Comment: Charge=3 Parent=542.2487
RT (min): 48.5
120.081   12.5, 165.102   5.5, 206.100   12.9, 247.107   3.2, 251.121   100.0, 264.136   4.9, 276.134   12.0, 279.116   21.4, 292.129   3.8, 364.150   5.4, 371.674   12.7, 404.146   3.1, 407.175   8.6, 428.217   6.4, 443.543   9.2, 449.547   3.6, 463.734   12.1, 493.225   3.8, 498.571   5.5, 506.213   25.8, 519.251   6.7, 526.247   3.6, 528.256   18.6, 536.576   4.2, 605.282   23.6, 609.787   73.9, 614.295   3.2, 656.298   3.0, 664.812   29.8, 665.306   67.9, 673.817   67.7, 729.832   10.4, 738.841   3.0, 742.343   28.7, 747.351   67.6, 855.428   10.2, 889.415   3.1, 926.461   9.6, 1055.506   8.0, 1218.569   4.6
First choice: MFQYEALHVGC[+57.0215]NR
Posterior probability: 99%
Molecular formula: C70H105N21O20S2 | Mass error: -2.7 ppm | Share of listed intensity explained: 92% | Bond coverage: 9 of 12 | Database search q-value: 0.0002
Annotation:
| m/z | ion |
|---|---|
| 506.213 | y4 |
| 605.282 | y5 |
| 742.343 | y6 |
| 371.674 | y6(2+) |
| 855.428 | y7 |
| 428.217 | y7(2+) |
| 926.461 | y8 |
| 463.734 | y8(2+) |
| 1055.506 | y9 |
| 528.256 | y9(2+) |
| 1218.569 | y10 |
| 609.787 | y10(2+) |
| 673.817 | y11(2+) |
| 449.547 | y11(3+) |
| 747.351 | y12(2+) |
| 498.571 | y12(3+) |
| 279.116 | b2 |
| 407.175 | b3 |
| 519.251 | y9-18(2+) |
| 664.812 | y11-18(2+) |
| 665.306 | y11-17(2+) |
| 738.841 | y12-17(2+) |
| 251.121 | a2 |
| 536.576 | p-17(3+) |
| 264.136 | internal-QY-28 |
| 276.134 | internal-FQ |
| 292.129 | internal-QY |
| 364.150 | internal-YEA |
| 120.081 | Imm-F |

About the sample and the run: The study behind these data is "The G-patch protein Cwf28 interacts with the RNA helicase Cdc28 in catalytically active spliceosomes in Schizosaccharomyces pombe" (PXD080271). The biological material was derived from Schizosaccharomyces pombe. The study asks which proteins associate with the essential fission yeast G-patch protein Cwf28, to place it within the spliceosome. Native Cwf28-containing complexes were isolated by tandem affinity purification from a TAP-tagged strain and identified by LC-MS/MS. Two biological replicates were each measured in technical duplicate, with no control pulldown. Experimental condition: strain: h- cwf28-TAP::KanMX4; genotype: Cwf28 C-terminally TAP-tagged; material: tandem affinity purification eluate from cells; treatment: bait: Cwf28-TAP; medium: YE + 5S, 32 °C; extract: tandem affinity purification, tryptic digest. Proteins were subjected to digestion with trypsin. Setup: LTQ Orbitrap Elite, HCD.